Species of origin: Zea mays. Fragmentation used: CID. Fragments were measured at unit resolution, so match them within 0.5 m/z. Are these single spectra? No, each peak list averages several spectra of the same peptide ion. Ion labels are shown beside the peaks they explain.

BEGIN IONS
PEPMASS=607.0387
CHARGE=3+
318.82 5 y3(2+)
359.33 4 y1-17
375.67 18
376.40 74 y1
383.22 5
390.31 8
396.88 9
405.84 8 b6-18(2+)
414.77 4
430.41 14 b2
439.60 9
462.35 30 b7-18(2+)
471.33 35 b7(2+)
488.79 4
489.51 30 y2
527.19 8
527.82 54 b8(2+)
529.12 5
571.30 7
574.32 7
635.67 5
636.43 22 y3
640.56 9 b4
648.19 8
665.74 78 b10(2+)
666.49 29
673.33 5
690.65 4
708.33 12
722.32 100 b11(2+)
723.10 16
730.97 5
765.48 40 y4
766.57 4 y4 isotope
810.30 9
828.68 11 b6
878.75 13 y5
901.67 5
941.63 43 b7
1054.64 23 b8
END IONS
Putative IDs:
* [+229.1629]-SLPLSTLIEM[+15.9949]LK[+229.1629] (prob. 99%)
Molecular formula: C77[13C]8H149N15[15N]2O23S; Intensity explained: 76%; Order not shown by the fragments: S1-L2, P3-L4, S5-T6